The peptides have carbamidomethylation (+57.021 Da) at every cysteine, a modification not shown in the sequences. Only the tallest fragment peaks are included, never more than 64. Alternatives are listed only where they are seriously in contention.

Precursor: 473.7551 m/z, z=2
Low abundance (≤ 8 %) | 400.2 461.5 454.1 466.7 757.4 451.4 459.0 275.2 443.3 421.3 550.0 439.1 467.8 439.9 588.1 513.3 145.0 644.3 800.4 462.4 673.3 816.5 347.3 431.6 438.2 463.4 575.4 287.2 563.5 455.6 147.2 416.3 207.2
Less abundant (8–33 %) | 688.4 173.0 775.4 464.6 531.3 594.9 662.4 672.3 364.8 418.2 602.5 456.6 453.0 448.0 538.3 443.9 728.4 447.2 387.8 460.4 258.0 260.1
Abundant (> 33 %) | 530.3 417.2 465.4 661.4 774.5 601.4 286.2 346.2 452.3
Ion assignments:
147.2 → y(1)
275.2 → y(2)
346.2 → y(3)
417.2 → b(3) or y(4)
464.6 → precursor-H2O++
530.3 → y(5) or b(4)
601.4 → b(5)
602.5 → b(5) isotope
644.3 → a(6)
672.3 → b(6)
673.3 → b(6) isotope
800.4 → b(7)
What it could be:
- WDDLAAKK (confidence 50%)
- IELMNAQK (confidence 10%)
Another sequence also explains some of the peaks.
Precursor neutral mass: 945.496 Da

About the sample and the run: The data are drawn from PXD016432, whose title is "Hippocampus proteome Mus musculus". The analysed material came from Mus musculus. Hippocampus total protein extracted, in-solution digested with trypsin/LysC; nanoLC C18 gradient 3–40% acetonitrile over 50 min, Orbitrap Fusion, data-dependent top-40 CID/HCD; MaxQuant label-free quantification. The digest was prepared with trypsin. These are CID spectra acquired on Orbitrap Fusion ETD. The fragment scans are low resolution (about ±0.5 m/z).